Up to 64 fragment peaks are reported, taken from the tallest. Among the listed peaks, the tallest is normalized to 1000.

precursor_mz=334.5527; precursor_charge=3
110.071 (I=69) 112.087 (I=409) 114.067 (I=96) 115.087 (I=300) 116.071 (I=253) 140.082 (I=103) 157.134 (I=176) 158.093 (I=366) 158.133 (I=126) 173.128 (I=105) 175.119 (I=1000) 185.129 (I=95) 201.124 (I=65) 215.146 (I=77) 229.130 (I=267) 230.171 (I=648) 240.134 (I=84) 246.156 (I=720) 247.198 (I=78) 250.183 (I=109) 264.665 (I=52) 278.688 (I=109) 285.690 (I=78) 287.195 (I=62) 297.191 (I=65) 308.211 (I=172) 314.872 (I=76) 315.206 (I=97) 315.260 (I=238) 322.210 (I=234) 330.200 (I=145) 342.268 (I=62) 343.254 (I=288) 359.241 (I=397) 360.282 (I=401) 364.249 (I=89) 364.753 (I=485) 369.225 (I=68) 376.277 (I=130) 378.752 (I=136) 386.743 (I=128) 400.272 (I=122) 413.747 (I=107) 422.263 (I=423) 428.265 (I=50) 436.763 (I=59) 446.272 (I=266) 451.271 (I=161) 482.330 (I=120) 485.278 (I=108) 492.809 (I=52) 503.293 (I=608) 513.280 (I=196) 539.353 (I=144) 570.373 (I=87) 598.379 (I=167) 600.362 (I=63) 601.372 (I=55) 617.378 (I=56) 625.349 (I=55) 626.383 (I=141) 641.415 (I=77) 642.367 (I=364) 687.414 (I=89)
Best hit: [TMT6plex]-IRGSLAR (prob. 99%)
PTMs: a TMT 6/10/11-plex tag on the N-terminus | Elemental formula: C40[13C]4H81N14[15N]O11 | Calculated monoisotopic mass: 1000.6345 Da | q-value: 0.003 | Taxon: Mus musculus | Observed mass: 1000.636 Da | Order not shown by the fragments: none
Annotated peaks:
110.071 (I=69) [?] 112.087 (I=409) [immonium R-NH3] 114.067 (I=96) [?] 115.087 (I=300) [?] 116.071 (I=253) [?] 140.082 (I=103) [?] 157.134 (I=176) [LA-CO internal] 158.093 (I=366) [y(1)-NH3] 158.133 (I=126) [?] 173.128 (I=105) [SL-CO internal] 175.119 (I=1000) [y(1)] 185.129 (I=95) [LA internal] 201.124 (I=65) [SL internal] 215.146 (I=77) [?] 229.130 (I=267) [y(2)-NH3] 230.171 (I=648) [intact tag] 240.134 (I=84) [?] 246.156 (I=720) [y(2)] 247.198 (I=78) [?] 250.183 (I=109) [b(2) 2+] 264.665 (I=52) [?] 278.688 (I=109) [?] 285.690 (I=78) [?] 287.195 (I=62) [?] 297.191 (I=65) [?] 308.211 (I=172) [?] 314.872 (I=76) [?] 315.206 (I=97) [?] 315.260 (I=238) [a(1)] 322.210 (I=234) [b(4) 2+] 330.200 (I=145) [y(6) 2+] 342.268 (I=62) [?] 343.254 (I=288) [b(1)] 359.241 (I=397) [y(3)] 360.282 (I=401) [?] 364.249 (I=89) [?] 364.753 (I=485) [?] 369.225 (I=68) [?] 376.277 (I=130) [?] 378.752 (I=136) [b(5) 2+] 386.743 (I=128) [?] 400.272 (I=122) [?] 413.747 (I=107) [?] 422.263 (I=423) [?] 428.265 (I=50) [y(4)-H2O] 436.763 (I=59) [?] 446.272 (I=266) [y(4)] 451.271 (I=161) [?] 482.330 (I=120) [b(2)-NH3] 485.278 (I=108) [y(5)-H2O] 492.809 (I=52) [?] 503.293 (I=608) [y(5)] 513.280 (I=196) [?] 539.353 (I=144) [b(3)-NH3] 570.373 (I=87) [?] 598.379 (I=167) [?] 600.362 (I=63) [?] 601.372 (I=55) [?] 617.378 (I=56) [?] 625.349 (I=55) [?] 626.383 (I=141) [b(4)-NH3] 641.415 (I=77) [?] 642.367 (I=364) [y(6)-NH3] 687.414 (I=89) [?]

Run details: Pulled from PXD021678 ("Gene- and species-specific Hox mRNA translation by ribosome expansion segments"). The specimen is from Mus musculus. The study asks how a stem-loop in the 5' UTR of mouse Hoxa9 mRNA recruits ribosomes through rRNA expansion segment ES9S. RNA-protein complexes were pulled down with 4xS1m-aptamer fusion RNAs (Hoxa9 elements P3 and P4 in C3H/10T1/2 cell lysate; Hoxa9 IRES180 and an unrelated viral IRES in E11.5 embryo lysate) against an aptamer-only control, and quantified by TMT 6plex. The sample: strain: C3H/10T1/2; material: cell lysate; extract: 4xS1m aptamer RNA pulldown, RNase A eluate. Enzyme used for proteolysis: trypsin. Spectra were recorded on LTQ Orbitrap Elite using HCD fragmentation.